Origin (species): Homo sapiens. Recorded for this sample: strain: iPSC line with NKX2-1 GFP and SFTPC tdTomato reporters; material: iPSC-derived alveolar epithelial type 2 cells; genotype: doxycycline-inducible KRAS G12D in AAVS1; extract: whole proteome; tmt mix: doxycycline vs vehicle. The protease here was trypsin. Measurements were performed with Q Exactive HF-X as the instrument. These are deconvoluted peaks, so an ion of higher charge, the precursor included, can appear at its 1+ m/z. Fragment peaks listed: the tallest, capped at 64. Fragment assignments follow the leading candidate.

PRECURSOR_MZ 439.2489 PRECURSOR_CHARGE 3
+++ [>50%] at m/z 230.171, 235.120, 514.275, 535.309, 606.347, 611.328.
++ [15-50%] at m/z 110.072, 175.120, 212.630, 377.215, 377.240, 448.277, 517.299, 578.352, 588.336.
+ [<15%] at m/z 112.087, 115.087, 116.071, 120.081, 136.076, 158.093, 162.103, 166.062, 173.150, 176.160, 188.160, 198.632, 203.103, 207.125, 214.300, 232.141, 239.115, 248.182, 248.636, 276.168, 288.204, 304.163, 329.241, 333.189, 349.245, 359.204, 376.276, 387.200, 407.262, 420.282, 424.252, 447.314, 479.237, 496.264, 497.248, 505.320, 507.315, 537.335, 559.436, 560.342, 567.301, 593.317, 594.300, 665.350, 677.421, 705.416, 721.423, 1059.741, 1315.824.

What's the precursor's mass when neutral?
1314.725 Da, found by subtracting 1.00728 from the m/z and multiplying the difference by 3.

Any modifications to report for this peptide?
Yes, record a TMT 6/10/11-plex tag on the N-terminus.

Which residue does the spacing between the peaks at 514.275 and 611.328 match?
The interval measures 97.053 and matches proline (P), residue mass 97.053.

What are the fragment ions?
- 175.12: y1+ +R
- 276.17: y2+ +T
- 377.22: y3+ +T
- 514.28: y4+ +H
- 611.33: y5+ +P
- 377.24: b1+ +[TMT6plex]-F
- 448.28: b2+ +A
- 535.31: b3+ +S
- 606.35: b4+ +A
- 705.42: b5+ +V
- 158.09: y1-NH3+
- 359.20: y3-H2O+
- 496.26: y4-H2O+
- 497.25: y4-NH3+
- 248.64: y4-H2O++
- 593.32: y5-H2O+
- 594.30: y5-NH3+
- 517.30: b3-H2O+
- 588.34: b4-H2O+
- 349.25: a1+
- 420.28: a2+
- 507.32: a3+
- 578.35: a4+
- 677.42: a5+
- 203.10: int. TT
- 207.13: int. PH-CO
- 235.12: int. PH
- 239.12: int. HT
- 110.07: imm(H)
- 112.09: imm(R-NH3)
- 120.08: imm(F)
- 230.17: intact tag

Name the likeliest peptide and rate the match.
#1 [TMT6plex]-FASAVPHTTR [0.99]

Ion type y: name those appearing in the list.
y1, y2, y3, y4 and y5.

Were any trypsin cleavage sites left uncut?
No.

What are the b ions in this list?
b1, b2, b3, b4 and b5.